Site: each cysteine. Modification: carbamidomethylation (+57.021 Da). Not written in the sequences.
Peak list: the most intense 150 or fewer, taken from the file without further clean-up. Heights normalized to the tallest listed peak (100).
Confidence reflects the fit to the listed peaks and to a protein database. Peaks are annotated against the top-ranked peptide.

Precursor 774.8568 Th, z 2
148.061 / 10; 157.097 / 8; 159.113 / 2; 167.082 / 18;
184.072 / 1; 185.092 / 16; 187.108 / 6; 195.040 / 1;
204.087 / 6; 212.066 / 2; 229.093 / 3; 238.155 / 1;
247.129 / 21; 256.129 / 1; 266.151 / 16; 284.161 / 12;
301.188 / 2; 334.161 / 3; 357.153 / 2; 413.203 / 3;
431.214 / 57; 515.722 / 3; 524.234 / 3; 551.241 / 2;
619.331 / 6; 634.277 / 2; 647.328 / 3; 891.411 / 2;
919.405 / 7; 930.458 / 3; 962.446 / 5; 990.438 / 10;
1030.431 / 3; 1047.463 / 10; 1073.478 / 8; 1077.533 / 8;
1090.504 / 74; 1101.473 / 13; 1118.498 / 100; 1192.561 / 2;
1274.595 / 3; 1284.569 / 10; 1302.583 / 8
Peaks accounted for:
b(11)	1118.498
a(11)	1090.504
y(4)	431.214
y(2)	247.129
int(PS-H2O)	167.082
int(PSV-H2O)	266.151
int(PS)	185.092
b(11)-NH3	1101.473
int(PSV)	284.161
y(1)	148.061
b(10)	1047.463
b(9)	990.438
b(13)-H2O	1284.569
y(11)	1077.533
int(PS-CO)	157.097
b(13)	1302.583
b(8)	919.405
int(SV)	187.108
a(9)	962.446
y(3)	334.161
b(2)	229.093
y(10)	930.458
y(4)-H2O	413.203
a(13)	1274.595
b(10)^2	524.234
b(10)-NH3^2	515.722
b(10)-NH3	1030.431
b(11)-NH3^2	551.241
y(12)	1192.561
a(8)	891.411
b(2)-NH3	212.066
b(3)	357.153
int(SV-CO)	159.113
int(APS)	256.129
Peptide: NNQDFRGSAGAPSVE (0.99)
Formula: C63H97N21O25
Monoisotopic mass: 1547.6964 Da
Error: +1.7 ppm
Matched intensity: 94%
Backbone bonds with an ion: 11 of 14
Protein: Protein phosphatase 1A (Ppm1a, P49443)
Position in protein: 81-95
Organism: Mus musculus
Observed mass: 1547.699 Da
Order not shown by the fragments: R6-S8

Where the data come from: Protease digestion: not performed. MS/MS acquired on Q Exactive.